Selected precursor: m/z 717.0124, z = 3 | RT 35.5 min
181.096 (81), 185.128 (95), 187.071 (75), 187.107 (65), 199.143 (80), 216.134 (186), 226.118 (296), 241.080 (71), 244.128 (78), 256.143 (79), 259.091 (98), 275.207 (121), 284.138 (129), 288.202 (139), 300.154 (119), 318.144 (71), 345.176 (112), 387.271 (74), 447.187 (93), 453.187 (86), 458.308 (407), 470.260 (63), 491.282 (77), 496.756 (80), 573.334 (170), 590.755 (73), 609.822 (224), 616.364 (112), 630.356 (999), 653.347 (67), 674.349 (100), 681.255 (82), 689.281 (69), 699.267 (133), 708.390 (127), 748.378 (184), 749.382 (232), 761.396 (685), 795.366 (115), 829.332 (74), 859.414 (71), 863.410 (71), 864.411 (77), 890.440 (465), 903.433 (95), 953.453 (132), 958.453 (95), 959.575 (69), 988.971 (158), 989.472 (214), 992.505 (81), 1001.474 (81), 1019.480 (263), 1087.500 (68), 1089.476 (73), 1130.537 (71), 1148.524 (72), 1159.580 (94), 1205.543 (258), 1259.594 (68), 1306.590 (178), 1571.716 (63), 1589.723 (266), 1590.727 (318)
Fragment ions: y_6 630.356; y_7 761.396; y_8 890.440; y_4 458.308; y_14 isotope 1590.727; b_3-H2O 226.118; y_14 1589.723; y_9 1019.480; y_11 1205.543; y_18++ isotope 989.472; a_3 216.134; y_12 1306.590; y_5 573.334; y_18++ 988.971; y_2 288.202; y_17++ 953.453; int PW 284.138; y_14++ 795.366; b_4 345.176; int EE 259.091; y_9-H2O 1001.474; int PW-CO 256.143; b_3 244.128; int GE 187.071; y_3 387.271; y_10 1148.524; b_11 1130.537; int EE-H2O 241.080; y_15++ 859.414; b_12 1259.594; y_14-H2O 1571.716
Rank 1: ATATSKPWTGEEEMGDAVLR [0.99]
Calculated mass: 2148.0157 Da | Error: -0.2 ppm | Intensity explained: 66% | Cleavages seen: 16 of 19 | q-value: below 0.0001 | From protein: DnaJ homologue subfamily C member 28 conserved domain-containing protein (CTHT_0001110, G0RYZ4) | Species: Chaetomium thermophilum | Observed mass: 2148.015 Da | Order not shown by the fragments: A1-T2, P7-W8, L19-R20

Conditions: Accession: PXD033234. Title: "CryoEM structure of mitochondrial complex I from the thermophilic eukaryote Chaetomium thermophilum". Species of origin: Thermochaetoides thermophila. Mitochondrial complex I was purified from the thermophilic fungus Chaetomium thermophilum for a cryo-EM structure study. A single proteomic run checks the protein composition of the purified complex. Experimental condition: material: purified mitochondrial complex I. Proteolysis: trypsin. Instrument: Orbitrap Fusion Lumos (fragmentation by HCD).